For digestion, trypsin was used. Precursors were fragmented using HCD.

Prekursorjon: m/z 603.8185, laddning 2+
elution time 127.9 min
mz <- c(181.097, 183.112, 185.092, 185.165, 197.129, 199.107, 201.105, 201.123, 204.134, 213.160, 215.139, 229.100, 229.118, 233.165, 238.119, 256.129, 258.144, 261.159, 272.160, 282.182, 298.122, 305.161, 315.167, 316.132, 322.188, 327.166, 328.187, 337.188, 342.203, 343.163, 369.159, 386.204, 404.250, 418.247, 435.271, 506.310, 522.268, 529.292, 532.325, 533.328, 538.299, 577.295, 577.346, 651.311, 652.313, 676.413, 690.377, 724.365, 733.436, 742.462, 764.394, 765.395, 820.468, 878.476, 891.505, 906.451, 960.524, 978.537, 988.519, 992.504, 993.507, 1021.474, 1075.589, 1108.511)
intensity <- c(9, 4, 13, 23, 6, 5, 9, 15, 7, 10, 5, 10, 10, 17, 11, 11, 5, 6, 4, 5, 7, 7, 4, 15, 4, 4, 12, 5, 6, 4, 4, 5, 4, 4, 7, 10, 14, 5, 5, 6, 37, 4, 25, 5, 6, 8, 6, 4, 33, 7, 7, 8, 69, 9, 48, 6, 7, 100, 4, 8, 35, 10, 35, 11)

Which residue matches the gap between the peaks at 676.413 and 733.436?
gap=57.023; residue=glycine (G); residue mass=57.021

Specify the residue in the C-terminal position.
R, that is, arginine.

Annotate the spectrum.
978.54: y10+
820.47: y8+
891.51: y9+
538.30: y11++
1075.59: y11+
733.44: y7+
577.35: y5+
233.17: int IF-CO
316.13: b3+
185.09: int PS
238.12: int PSA-H2O
256.13: int PSA
229.10: b2+
506.31: y4+
201.11: a2+
676.41: y6+
435.27: y3+
960.52: y10-H2O+
298.12: b3-H2O+
305.16: y2-NH3+
261.16: int IF
529.29: y11-H2O++
343.16: int PSAS
369.16: b4-H2O+
322.19: y2+
418.25: y3-NH3+
315.17: int ASGV

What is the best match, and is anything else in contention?
* MPSASGVAAIFR | very high
Likely co-fragmented peptide: VIDLLEPYSR [z=2] - b2+ 213.16, b3+ 328.19, y4+ 522.27, y5+ 651.31, y6+ 764.39, y8+ 992.50